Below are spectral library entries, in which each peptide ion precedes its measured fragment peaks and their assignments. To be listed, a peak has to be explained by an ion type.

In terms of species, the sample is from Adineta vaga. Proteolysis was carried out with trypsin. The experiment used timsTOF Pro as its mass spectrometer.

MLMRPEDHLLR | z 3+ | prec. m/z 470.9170
401.285 72 y3+
440.241 72 y7++
509.780 39 y8-NH3++
538.348 325 y4+
653.378 98 y5+
758.365 82 b6+
782.404 43 y6+
873.396 95 b7+
879.467 268 y7+
1149.588 93 y9-NH3+
1166.607 851 y9+
1262.680 142 y10-NH3+
1279.698 999 y10+
Reliability: 99%

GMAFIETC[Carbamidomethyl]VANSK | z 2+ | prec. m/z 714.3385
260.104 224 b3+
348.189 107 y3+
379.179 234 a4+
407.175 225 b4+
419.228 196 y4+
490.198 112 int(ETC[Carbamidomethyl]V)
518.295 121 y5+
649.296 116 b6+
678.322 343 y6+
779.369 806 y7+
890.412 398 y8-H2O+
908.413 999 y8+
1021.499 540 y9+
1168.564 327 y10+
Reliability: 99%

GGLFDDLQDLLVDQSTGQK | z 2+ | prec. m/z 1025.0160
433.243 138 y4+
520.277 121 y5+
605.256 159 b6+
648.335 195 y6+
690.350 96 a7+
718.344 225 b7+
763.358 999 y7+
846.398 220 b8+
862.424 582 y8+
961.423 180 b9+
975.513 485 y9+
1074.507 107 b10+
1088.589 174 y10+
1187.604 152 b11+
1203.620 250 y11+
1286.666 120 b12+
1331.680 192 y12+
1821.885 179 y16+
Reliability: 99%

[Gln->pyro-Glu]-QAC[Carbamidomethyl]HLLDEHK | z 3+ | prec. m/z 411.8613
251.151 69 int(HL)
266.162 88 y2-H2O+
284.172 268 y2+
298.096 96 int(C[Carbamidomethyl]H)
382.138 193 int(DEH)
395.207 189 y3-H2O+
446.239 239 y7++
452.173 395 a4+
480.166 931 b4+
510.227 228 y4-H2O+
528.243 999 y4+
565.258 606 a5+
593.248 711 b5+
623.313 256 y5-H2O+
641.326 530 y5+
706.331 77 b6+
754.409 185 y6+
821.351 260 b7+
891.473 92 y7+
1033.478 139 y8-H2O+
Reliability: 99%

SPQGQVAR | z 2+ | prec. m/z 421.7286
313.153 38 b3+
314.147 46 int(QGQ)
345.226 59 y3+
356.193 32 int(GQVA)
456.256 63 y4-NH3+
473.285 66 y4+
530.307 972 y5+
641.335 429 y6-NH3+
658.364 999 y6+
755.417 304 y7+
842.449 431 prec+
Reliability: 99%